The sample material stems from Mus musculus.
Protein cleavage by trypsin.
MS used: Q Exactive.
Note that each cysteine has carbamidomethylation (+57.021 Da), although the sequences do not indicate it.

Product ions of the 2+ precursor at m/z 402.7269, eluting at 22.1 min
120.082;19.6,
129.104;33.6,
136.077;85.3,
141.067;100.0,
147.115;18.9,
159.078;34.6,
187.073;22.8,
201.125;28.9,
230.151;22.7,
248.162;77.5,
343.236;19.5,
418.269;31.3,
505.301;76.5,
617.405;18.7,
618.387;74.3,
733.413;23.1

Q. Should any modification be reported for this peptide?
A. No reportable modification.

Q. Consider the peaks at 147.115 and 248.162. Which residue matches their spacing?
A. Delta = 101.047; match: threonine (T) (residue mass 101.048).

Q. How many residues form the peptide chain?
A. A total of 8 residues.

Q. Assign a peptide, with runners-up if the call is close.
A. ADLSGITK - 99%

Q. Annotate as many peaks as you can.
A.
| m/z | ion |
|---|---|
| 147.115 | y1 +K |
| 248.162 | y2 +T |
| 418.269 | y4 +GI |
| 505.301 | y5 +S |
| 618.387 | y6 +L |
| 733.413 | y7 +D |
| 187.073 | b2 +AD |
| 129.104 | y1-H2O |
| 230.151 | y2-H2O |
| 343.236 | y3-H2O |
| 201.125 | y4-NH3^2 |
| 159.078 | a2 |

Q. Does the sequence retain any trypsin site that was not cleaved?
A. No missed cleavages.